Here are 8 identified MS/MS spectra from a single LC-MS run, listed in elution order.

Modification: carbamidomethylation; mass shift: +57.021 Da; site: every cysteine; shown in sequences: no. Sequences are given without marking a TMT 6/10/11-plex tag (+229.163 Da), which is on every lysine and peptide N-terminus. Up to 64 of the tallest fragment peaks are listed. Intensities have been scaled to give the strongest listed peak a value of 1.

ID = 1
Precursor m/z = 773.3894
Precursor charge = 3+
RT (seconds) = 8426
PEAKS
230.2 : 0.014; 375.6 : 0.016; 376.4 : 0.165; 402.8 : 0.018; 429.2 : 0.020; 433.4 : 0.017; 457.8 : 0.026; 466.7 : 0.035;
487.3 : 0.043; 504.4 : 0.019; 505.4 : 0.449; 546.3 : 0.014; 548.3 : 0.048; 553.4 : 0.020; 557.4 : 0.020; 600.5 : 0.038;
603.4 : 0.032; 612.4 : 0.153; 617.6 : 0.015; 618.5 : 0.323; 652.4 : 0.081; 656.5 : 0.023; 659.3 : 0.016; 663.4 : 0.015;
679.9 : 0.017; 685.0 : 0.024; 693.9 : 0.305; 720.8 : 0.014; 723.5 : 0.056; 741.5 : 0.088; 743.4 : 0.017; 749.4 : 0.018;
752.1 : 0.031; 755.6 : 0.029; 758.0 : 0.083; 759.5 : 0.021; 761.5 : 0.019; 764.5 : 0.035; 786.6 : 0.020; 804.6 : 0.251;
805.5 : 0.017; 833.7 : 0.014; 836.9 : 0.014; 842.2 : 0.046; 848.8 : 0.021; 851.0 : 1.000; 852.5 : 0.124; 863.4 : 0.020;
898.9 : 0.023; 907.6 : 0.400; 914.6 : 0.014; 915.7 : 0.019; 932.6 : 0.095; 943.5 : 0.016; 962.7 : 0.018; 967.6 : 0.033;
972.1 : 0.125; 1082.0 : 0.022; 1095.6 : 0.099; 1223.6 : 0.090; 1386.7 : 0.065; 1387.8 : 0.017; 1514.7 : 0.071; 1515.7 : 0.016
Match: CYVAEDQQYQWLEK (very strong)
PTMs: only the fixed ones
Monoisotopic mass: 2317.1455 Da
Precursor mass error: +0.4 ppm
From protein: Proteasome assembly chaperone 1 (PSMG1, O95456)
Residues: 139-152
Species: Homo sapiens
Observed mass: 2317.146 Da
Ion assignments:
- y1+ +K, 376.4
- y2+ +E, 505.4
- y3+ +L, 618.5
- y4+ +W, 804.6
- y5+ +Q, 932.6
- b2+ +CY, 553.4
- b3+ +V, 652.4
- b4+ +A, 723.5
- b5+ +E, 852.5
- b6+ +D, 967.6
- b9+ +QQY, 1386.7
- b9++, 693.9
- b10+ +Q, 1514.7
- b10++, 758.0
- b11++ +W, 851.0
- b12++ +L, 907.6
- b13++ +E, 972.1
- y2-H2O+, 487.3
- y3-H2O+, 600.5
- y4-H2O+, 786.6
- b9-H2O++, 685.0
- y7++ or b8++, 612.4
- b7+ or y6+, 1095.6
- b8+ or y7+, 1223.6
- y4+ isotope, 805.5
- b9+ isotope, 1387.8
- b10+ isotope, 1515.7

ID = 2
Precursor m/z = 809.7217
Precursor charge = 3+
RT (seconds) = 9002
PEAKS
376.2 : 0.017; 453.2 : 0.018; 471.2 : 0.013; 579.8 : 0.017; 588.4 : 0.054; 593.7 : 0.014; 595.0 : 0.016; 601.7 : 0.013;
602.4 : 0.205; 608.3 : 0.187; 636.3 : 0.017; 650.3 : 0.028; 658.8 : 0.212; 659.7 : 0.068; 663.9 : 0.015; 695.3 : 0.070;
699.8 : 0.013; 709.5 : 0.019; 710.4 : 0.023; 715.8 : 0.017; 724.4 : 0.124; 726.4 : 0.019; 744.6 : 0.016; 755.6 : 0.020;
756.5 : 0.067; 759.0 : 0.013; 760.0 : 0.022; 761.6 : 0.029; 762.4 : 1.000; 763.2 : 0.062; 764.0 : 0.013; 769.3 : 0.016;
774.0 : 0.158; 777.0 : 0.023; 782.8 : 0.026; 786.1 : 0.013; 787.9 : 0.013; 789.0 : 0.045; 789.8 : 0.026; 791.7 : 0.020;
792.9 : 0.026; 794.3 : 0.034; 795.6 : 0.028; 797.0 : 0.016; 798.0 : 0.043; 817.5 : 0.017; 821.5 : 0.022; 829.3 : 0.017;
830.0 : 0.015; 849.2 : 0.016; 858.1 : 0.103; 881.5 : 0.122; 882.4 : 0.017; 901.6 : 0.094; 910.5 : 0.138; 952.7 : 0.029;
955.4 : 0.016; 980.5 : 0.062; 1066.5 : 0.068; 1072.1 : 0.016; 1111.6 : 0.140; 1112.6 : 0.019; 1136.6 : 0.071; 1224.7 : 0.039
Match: EDLAYMNHIMVSVSPPEEH (very strong)
PTMs: only the fixed ones
Monoisotopic mass: 2426.1449 Da
Precursor mass error: -0.7 ppm
From protein: Transcription factor ETV6 (ETV6, P41212)
Residues: 310-328
Species: Homo sapiens
Observed mass: 2426.143 Da
Ion assignments:
- y5+, 608.3
- y6+ +S, 695.3
- y7+ +V, 794.3
- y8+ +S, 881.5
- y9+ +V, 980.5
- y10+ +M, 1111.6
- y11+ +I, 1224.7
- b5+, 821.5
- b6+ +M, 952.7
- b7+ +N, 1066.5
- b8++ +H, 602.4
- b9++ +I, 658.8
- b10++ +M, 724.4
- b11++ +V, 774.0
- b14++ +SVS, 910.5
- b18++, 1136.6
- b13-H2O++, 858.1
- b14-H2O++, 901.6
- y8+ isotope, 882.4
- y10+ isotope, 1112.6

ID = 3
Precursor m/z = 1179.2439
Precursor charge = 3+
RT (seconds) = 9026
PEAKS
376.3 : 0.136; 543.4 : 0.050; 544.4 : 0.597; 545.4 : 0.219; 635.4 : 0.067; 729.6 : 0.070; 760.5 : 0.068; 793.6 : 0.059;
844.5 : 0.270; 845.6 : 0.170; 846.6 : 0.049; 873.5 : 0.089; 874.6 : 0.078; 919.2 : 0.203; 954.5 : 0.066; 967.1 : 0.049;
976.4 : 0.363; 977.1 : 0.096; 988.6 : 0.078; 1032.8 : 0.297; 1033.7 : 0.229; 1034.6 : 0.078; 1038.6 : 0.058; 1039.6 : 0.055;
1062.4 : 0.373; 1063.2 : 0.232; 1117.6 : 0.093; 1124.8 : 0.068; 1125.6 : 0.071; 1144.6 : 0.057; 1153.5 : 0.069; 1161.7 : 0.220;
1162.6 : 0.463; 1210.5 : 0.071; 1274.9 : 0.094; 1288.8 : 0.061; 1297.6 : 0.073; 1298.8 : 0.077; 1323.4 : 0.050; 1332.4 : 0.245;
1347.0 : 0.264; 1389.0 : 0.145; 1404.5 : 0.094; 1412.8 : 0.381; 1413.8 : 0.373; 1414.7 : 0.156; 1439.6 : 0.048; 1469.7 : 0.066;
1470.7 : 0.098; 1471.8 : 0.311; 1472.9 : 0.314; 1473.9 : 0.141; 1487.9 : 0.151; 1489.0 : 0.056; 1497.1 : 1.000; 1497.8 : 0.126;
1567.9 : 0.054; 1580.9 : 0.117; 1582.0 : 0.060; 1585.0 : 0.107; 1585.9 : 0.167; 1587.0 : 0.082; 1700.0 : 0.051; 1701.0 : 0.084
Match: ELASVN[+0.9840]GHSGDDGPPGDDLPSGIEDITDPAK at M+1 (strong)
PTMs: deamidation on N6
Monoisotopic mass: 3533.7051 Da
From protein: Pre-mRNA-processing factor 39 (PRPF39, Q86UA1)
Residues: 271-301
Species: Homo sapiens
Observed mass: 3534.710 Da (M+1 peak)
Ion assignments:
- y1+ +K, 376.3
- y3+ +PA, 544.4
- y5+ +TD, 760.5
- y7+ +DI, 988.6
- y8+ +E, 1117.6
- y12+, 1471.8
- y13+ +L, 1585.0
- y14+ +D, 1700.0
- y19++, 1062.4
- y28++, 1497.1
- b3+ +ELA, 543.4
- b5+ +SV, 729.6
- b6+ +N[+0.9840], 844.5
- b8+ +GH, 1038.6
- b9+ +S, 1125.6
- b11+ +GD, 1297.6
- b12+ +D, 1412.8
- b13+ +G, 1469.7
- b18++, 976.4
- b19++ +L, 1032.8
- b21++ +PS, 1124.8
- y13-NH3+, 1567.9
- b18-H2O++, 967.1
- y6+ or a7+, 873.5
- y3+ isotope, 545.4
- b6+ isotope, 845.6
- b12+ isotope, 1413.8
- y12+ isotope, 1472.9

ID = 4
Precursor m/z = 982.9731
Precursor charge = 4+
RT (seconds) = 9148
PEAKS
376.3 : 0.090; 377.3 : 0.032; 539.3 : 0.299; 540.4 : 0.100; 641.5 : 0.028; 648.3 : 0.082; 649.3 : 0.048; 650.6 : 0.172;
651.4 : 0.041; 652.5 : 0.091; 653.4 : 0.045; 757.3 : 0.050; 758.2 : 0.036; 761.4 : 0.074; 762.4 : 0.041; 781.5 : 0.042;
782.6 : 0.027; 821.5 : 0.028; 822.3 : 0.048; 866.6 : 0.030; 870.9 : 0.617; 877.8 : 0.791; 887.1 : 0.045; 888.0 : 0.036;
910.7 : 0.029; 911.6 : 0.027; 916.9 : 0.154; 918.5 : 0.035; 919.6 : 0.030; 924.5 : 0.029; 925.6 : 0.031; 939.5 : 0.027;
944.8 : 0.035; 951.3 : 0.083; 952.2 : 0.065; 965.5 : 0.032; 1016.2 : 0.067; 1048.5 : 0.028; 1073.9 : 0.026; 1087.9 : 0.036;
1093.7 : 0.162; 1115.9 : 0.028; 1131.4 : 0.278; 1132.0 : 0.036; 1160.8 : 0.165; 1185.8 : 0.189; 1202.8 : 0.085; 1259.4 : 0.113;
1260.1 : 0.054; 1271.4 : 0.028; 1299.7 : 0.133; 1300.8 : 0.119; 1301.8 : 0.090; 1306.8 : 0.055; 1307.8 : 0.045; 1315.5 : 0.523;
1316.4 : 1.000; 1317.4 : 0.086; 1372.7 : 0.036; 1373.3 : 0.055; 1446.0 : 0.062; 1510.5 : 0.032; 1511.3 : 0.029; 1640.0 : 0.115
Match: M[+15.9949]EEYKDELEMQQDEENLPYEEEIYK at M+1 (strong); else MEEYKDELEM[+15.9949]QQDEENLPYEEEIYK at M+1 (very weak)
Positional isomers that this scan does not fully resolve.
PTMs: oxidation on M1
Monoisotopic mass: 3926.8574 Da
From protein: N(6)-adenosine-methyltransferase non-catalytic subunit METTL14 (METTL14, Q9HCE5)
Residues: 77-101
Species: Homo sapiens
Observed mass: 3927.863 Da (M+1 peak)
Ion assignments (top candidate):
- y1+ +K, 376.3
- y2+ +Y, 539.3
- y3+ +I, 652.5
- y4+ +E, 781.5
- y5+ +E, 910.7
- y7+ +YE, 1202.8
- y8+ +P, 1299.7
- y8++, 650.6
- b1+ +M[+15.9949], 377.3
- b9++, 821.5
- b10++ +M, 887.1
- b11++ +Q, 951.3
- b17++, 1315.5
- y2+ isotope, 540.4
- y3+ isotope, 653.4
- y4+ isotope, 782.6
- y8+ isotope, 1300.8

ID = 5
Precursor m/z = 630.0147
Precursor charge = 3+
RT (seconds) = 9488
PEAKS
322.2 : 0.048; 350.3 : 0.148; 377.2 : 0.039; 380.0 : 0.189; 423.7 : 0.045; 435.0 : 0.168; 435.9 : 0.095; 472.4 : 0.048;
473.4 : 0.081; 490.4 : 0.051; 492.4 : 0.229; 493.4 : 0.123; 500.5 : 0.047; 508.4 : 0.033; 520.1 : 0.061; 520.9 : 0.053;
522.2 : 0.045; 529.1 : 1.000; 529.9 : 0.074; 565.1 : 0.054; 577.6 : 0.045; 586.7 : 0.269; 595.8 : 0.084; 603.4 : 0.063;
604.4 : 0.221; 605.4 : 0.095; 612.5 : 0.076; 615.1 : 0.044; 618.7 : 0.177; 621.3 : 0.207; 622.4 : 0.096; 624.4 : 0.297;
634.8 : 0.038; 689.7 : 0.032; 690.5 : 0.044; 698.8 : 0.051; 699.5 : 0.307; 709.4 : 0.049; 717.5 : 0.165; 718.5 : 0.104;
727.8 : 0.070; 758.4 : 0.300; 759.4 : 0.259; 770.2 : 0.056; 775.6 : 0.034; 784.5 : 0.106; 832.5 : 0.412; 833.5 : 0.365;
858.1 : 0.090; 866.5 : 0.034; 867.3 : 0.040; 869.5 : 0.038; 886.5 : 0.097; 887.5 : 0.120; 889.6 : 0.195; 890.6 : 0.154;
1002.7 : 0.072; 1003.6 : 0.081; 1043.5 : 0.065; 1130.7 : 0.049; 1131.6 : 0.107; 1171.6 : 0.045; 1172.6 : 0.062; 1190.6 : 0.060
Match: FINLN[+0.9840]GLQHEGIFR (very strong)
PTMs: deamidation on N5
Monoisotopic mass: 1887.0206 Da
Precursor mass error: +0.9 ppm
From protein: Rho GTPase-activating protein 4 (ARHGAP4, P98171)
Residues: 530-543
Species: Homo sapiens
Observed mass: 1887.022 Da
Ion assignments:
- y2+ +FR, 322.2
- y4+ +GI, 492.4
- y5+ +E, 621.3
- y6+ +H, 758.4
- y6++, 380.0
- y7+ +Q, 886.5
- y8++ +L, 500.5
- y9++ +G, 529.1
- y10+ +N[+0.9840], 1171.6
- y10++, 586.7
- b1+ +F, 377.2
- b2+ +I, 490.4
- b3+ +N, 604.4
- b4+ +L, 717.5
- b5+ +N[+0.9840], 832.5
- b6+ +G, 889.6
- b7+ +L, 1002.7
- b8+ +Q, 1130.7
- y5-H2O+, 603.4
- b2-H2O+, 472.4
- precursor-H2O+++, 624.4
- b3+ isotope, 605.4
- y5+ isotope, 622.4

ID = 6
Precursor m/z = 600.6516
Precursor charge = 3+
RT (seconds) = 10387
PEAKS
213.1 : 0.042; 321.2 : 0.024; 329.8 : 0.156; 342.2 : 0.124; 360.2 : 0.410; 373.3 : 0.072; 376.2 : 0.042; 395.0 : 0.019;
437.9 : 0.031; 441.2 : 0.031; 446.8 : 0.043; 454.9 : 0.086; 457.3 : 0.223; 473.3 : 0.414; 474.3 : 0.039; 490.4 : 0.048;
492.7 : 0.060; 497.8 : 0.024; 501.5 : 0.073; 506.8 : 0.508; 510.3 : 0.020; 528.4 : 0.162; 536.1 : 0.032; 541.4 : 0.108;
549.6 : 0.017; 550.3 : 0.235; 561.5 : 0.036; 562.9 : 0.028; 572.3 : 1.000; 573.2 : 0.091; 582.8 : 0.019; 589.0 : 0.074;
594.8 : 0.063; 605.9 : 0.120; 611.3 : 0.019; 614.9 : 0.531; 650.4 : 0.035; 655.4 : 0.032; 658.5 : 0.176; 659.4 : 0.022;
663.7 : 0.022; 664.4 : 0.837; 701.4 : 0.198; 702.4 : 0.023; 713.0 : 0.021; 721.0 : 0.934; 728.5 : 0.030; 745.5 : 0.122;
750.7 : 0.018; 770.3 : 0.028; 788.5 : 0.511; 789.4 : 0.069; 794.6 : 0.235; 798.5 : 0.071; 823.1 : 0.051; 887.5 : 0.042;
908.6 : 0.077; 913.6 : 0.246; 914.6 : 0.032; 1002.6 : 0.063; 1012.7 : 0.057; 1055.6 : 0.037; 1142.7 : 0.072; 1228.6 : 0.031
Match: ATVAPEDVSEVIFGH (very strong)
PTMs: only the fixed ones
Monoisotopic mass: 1798.9304 Da
Precursor mass error: +1.4 ppm
From protein: Acetyl-CoA acetyltransferase, cytosolic (ACAT2, Q9BWD1)
Residues: 45-59
Species: Homo sapiens
Observed mass: 1798.933 Da
Ion assignments:
- y2+ +GH, 213.1
- y3+ +F, 360.2
- y4+ +I, 473.3
- y5+ +V, 572.3
- y6+ +E, 701.4
- y7+ +S, 788.5
- y8+ +V, 887.5
- y9+ +D, 1002.6
- y12++ +APE, 650.4
- b6+, 798.5
- b7+ +D, 913.6
- b7++, 457.3
- b8+ +V, 1012.7
- b8++, 506.8
- b9++ +S, 550.3
- b11++ +EV, 664.4
- b12++ +I, 721.0
- b13++ +F, 794.6
- b14++ +G, 823.1
- y3-H2O+, 342.2
- b8-H2O++, 497.8
- b9-H2O++, 541.4
- b11-H2O++, 655.4
- b10-H2O++ or y11-H2O++, 605.9
- y11++ or b10++, 614.9
- y4+ isotope, 474.3
- y5+ isotope, 573.2
- y6+ isotope, 702.4
- y7+ isotope, 789.4
- b7+ isotope, 914.6

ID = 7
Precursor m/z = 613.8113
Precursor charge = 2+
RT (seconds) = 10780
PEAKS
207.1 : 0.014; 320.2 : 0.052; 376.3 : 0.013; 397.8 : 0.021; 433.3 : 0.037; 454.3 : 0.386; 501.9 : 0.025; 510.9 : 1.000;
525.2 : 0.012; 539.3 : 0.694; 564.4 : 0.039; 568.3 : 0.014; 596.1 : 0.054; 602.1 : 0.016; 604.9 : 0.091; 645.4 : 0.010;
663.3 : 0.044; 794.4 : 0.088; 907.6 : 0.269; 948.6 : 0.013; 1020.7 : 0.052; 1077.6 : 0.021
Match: CSSVMLLGM (very strong)
PTMs: only the fixed ones
Monoisotopic mass: 1225.6072 Da
Precursor mass error: +0.7 ppm
From protein: Condensin complex subunit 1 (NCAPD2, Q15021)
Residues: 772-780
Species: Homo sapiens
Observed mass: 1225.608 Da
Ion assignments:
- y2+ +GM, 207.1
- y3+ +L, 320.2
- y4+ +L, 433.3
- b5+, 794.4
- b6+ +L, 907.6
- b7+ +L, 1020.7
- b8+ +G, 1077.6
- precursor-H2O++, 604.9

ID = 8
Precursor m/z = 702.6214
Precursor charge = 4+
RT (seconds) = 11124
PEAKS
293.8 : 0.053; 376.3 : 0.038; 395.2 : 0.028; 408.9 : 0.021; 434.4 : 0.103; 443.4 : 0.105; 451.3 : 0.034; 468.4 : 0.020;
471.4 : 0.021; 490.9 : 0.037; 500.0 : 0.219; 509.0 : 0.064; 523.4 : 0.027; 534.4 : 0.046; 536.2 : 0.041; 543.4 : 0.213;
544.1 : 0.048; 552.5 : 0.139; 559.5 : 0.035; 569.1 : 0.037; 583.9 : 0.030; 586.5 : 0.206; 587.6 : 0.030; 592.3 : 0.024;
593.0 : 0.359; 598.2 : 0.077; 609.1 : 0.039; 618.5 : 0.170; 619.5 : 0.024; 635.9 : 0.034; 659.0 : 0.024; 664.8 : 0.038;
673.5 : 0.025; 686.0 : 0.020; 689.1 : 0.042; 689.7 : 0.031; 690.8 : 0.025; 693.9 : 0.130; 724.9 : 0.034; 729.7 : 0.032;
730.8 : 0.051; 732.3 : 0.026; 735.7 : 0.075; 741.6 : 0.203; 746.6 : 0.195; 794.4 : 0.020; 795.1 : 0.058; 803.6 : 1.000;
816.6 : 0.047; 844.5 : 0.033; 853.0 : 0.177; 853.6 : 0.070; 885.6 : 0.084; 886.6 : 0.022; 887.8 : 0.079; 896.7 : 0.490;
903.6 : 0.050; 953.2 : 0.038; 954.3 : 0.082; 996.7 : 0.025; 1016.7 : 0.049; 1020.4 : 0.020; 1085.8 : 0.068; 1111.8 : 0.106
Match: GIAFPTSISVNN[+0.9840]CVCHFSPLK (strong); else GIAFPTSISVN[+0.9840]NCVCHFSPLK (very weak)
Positional isomers that this scan does not fully resolve.
PTMs: deamidation on N12
Monoisotopic mass: 2806.4552 Da
Precursor mass error: +0.5 ppm
From protein: Proliferation-associated protein 2G4 (PA2G4, Q9UQ80)
Residues: 73-93
Species: Homo sapiens
Observed mass: 2806.456 Da
Ion assignments (top candidate):
- y1+ +K, 376.3
- y3+ +PL, 586.5
- y4+ +S, 673.5
- y10++, 746.6
- y12++ +VN, 853.0
- y13++ +S, 896.7
- y14++ +I, 953.2
- y15++ +S, 996.7
- b4+, 618.5
- b6+ +PT, 816.6
- b7+ +S, 903.6
- b8+ +I, 1016.7
- b9++ +S, 552.5
- b18++, 1111.8
- b7-H2O+, 885.6
- b10-H2O++, 593.0
- y11++ or y19+++, 803.6
- y3+ isotope, 587.6
- b4+ isotope, 619.5
- b7-H2O+ isotope, 886.6

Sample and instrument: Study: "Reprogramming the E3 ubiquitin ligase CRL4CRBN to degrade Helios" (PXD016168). Sample: Homo sapiens. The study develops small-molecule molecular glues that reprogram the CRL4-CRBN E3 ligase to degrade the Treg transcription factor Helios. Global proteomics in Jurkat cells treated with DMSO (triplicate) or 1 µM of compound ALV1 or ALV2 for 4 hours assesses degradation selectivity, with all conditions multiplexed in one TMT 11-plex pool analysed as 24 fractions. Sample details: run type: fraction series; strain: Jurkat; material: cells; health: T-cell acute lymphoblastic leukemia cell line; time: 4 hours; tmt channels: vehicle (DMSO) x3, ALV1 1 µM, ALV2 1 µM; fraction: 14. Proteolytic enzyme: trypsin. Recorded with CID fragmentation (instrument: Orbitrap Fusion Lumos). Expect fragment mass errors of up to 0.5 m/z.